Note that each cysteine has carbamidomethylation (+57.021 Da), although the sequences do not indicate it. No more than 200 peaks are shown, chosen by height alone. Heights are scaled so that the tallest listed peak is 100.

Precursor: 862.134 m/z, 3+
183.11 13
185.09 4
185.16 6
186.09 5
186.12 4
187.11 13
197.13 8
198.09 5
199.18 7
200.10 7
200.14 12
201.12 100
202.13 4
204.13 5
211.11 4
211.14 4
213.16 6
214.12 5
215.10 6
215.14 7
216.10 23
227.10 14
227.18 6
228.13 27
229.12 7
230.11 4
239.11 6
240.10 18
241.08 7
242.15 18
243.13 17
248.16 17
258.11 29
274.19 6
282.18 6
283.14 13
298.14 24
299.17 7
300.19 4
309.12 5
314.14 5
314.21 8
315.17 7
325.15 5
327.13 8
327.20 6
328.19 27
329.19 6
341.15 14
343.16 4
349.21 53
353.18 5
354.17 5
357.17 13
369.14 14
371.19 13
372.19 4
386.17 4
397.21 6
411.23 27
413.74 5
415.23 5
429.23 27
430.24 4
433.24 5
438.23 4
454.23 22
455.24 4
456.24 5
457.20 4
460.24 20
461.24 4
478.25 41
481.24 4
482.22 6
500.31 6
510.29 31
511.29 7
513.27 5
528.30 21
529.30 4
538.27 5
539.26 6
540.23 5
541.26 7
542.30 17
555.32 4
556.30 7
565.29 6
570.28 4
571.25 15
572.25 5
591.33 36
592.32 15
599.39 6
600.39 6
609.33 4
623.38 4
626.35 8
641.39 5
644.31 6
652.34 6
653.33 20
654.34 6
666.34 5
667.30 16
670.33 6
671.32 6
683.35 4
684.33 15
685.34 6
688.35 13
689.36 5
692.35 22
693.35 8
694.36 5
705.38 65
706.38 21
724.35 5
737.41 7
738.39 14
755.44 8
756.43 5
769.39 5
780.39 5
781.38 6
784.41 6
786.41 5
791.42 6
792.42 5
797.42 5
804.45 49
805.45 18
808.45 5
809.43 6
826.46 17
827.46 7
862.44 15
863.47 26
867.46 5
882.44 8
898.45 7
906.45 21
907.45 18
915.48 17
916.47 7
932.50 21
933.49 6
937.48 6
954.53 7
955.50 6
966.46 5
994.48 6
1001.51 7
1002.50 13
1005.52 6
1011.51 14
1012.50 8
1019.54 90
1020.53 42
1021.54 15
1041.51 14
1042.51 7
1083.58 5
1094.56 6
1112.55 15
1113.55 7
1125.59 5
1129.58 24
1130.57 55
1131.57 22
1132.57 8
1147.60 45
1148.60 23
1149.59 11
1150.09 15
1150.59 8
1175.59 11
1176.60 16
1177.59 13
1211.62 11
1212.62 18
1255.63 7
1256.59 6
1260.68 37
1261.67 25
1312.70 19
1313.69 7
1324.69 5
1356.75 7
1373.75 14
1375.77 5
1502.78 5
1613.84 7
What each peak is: 248.16 is y2, 349.21 is y3, 478.25 is y4, 591.33 is y5, 705.38 is y6, 804.45 is y7, 932.50 is y8, 1019.54 is y9, 1147.60 is y10, 1260.68 is y11, 1373.75 is y12, 915.48 is y16²⁺, 201.12 is b2, 314.21 is b3, 429.23 is b4, 528.30 is b5, 641.39 is b6, 755.44 is b7, 826.46 is b8, 954.53 is b9, 1211.62 is b11, 460.24 is y4-H2O, 688.35 is y6-NH3, 1002.50 is y9-NH3, 1129.58 is y10-H2O, 1130.57 is y10-NH3, 565.29 is y10-H2O²⁺, 1356.75 is y12-NH3, 1613.84 is y14-NH3, 183.11 is b2-H2O, 411.23 is b4-H2O, 510.29 is b5-H2O, 623.38 is b6-H2O, 738.39 is b7-NH3, 808.45 is b8-H2O, 809.43 is b8-NH3, 500.31 is a5, 185.16 is internal-VL-CO, 186.09 is internal-NA, 186.12 is internal-VN-CO, 187.11 is internal-DV-CO, 198.09 is internal-QS-H2O, 199.18 is internal-LL-CO, 200.10 is internal-AQ, 200.14 is internal-LN-CO, 213.16 is internal-VL, 214.12 is internal-VN, 215.10 is internal-DV, 215.14 is internal-EL-CO, 216.10 is internal-QS, 227.18 is internal-LL, 228.13 is internal-LN, 229.12 is internal-LD, 230.11 is internal-QE-CO, 240.10 is internal-QE-H2O, 242.15 is internal-LQ, 243.13 is internal-EL, 258.11 is internal-QE, 299.17 is internal-LNA, 315.17 is internal-SQV, 327.20 is internal-VLN, 328.19 is internal-VLD, 353.18 is internal-QEL-H2O, 371.19 is internal-QEL, 386.17 is internal-QQE, 456.24 is internal-VNLE, 202.13 is b2 13C, 430.24 is b4 13C, 461.24 is y4-H2O 13C, 511.29 is b5-H2O 13C, 706.38 is y6 13C, 805.45 is y7 13C, 827.46 is b8 13C, 1020.53 is y9 13C, 1021.54 is y9 13C2, 1131.57 is y10-NH3 13C, 1132.57 is y10-NH3 13C2, 1148.60 is y10 13C
Peptide call: TVLDVLNAQQELLQSQVNLETTK 0.99
Modified residues: none; Theoretical neutral mass: 2583.3756 Da; Explained intensity: 59%; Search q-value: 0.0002

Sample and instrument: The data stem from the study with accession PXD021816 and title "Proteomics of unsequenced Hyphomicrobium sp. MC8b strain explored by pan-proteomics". Taxon: Hyphomicrobium sp. MC8b. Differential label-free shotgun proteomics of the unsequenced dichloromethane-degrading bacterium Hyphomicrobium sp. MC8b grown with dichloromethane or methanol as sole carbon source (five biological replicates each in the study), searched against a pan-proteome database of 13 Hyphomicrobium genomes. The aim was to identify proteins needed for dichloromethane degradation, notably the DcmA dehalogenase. The sample: strain: MC8b; material: cells; medium: mineral minimal medium; time: exponential phase; genome: PRJEB40967. Cleaved with trypsin. Instrument for these spectra: Q Exactive HF.